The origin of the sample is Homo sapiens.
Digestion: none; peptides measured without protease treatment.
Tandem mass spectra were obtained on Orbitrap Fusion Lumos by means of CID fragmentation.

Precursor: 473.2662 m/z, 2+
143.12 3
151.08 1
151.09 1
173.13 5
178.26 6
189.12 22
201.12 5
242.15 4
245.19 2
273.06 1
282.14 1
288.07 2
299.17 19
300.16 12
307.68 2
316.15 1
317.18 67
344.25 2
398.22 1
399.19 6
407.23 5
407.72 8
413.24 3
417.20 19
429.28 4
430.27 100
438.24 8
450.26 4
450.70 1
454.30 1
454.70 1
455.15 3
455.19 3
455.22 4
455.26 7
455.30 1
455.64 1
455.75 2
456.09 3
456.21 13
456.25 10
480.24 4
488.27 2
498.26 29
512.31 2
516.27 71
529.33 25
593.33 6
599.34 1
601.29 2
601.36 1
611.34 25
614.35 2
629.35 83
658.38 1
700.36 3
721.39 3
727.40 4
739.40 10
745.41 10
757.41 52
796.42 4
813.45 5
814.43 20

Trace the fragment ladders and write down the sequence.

Charge 2+ and m/z 473.2662 put the neutral mass of the precursor at 944.518 Da.

Stepping through the y ions from the C-terminus, beginning from water plus a proton (19.018):
y2 189.12: +170.10 = possibly A + V, or G + L/I (order not shown)
y3 317.18: +128.06 = Q
y4 430.27: +113.09 = L/I
y5 529.33: +99.06 = V
y6 658.38: +129.05 = E
y7 745.41: +87.03 = S
Spacing between the final y ion and MH+: 200.12 = possibly L/I + S, or T + V (order not shown)

b-ion ladder, read starting at the N-terminus, from a single proton (1.007):
b2 201.12: +200.11 = possibly L/I + S, or T + V (order not shown)
b4 417.20: +216.08 = possibly C + L/I, or D + T, or E + S (order not shown)
b5 516.27: +99.07 = V
b6 629.35: +113.08 = L/I
b7 757.41: +128.06 = Q
b8 814.43: +57.02 = G
Step from the last b ion to MH+ less water: 113.08 = L/I

From these steps alone: [gap 200.11]SEVLQGL. Each L may be isoleucine.

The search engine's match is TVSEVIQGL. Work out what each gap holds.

TV accounts for the 200.11 gap (calc. 200.116).
The whole peptide comes to 944.518 Da, against 944.518 measured.

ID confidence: secure
Peak assignments: 189.12 (y2), 317.18 (y3), 430.27 (y4), 529.33 (y5), 658.38 (y6), 745.41 (y7), 201.12 (b2), 417.20 (b4), 516.27 (b5), 629.35 (b6), 757.41 (b7), 814.43 (b8), 299.17 (y3-H2O), 300.16 (y3-NH3), 413.24 (y4-NH3), 512.31 (y5-NH3), 727.40 (y7-H2O), 399.19 (b4-H2O), 498.26 (b5-H2O), 611.34 (b6-H2O), 739.40 (b7-H2O), 796.42 (b8-H2O), 173.13 (a2), 488.27 (a5), 601.36 (a6), 242.15 (int(IQ)), 316.15 (int(VSE))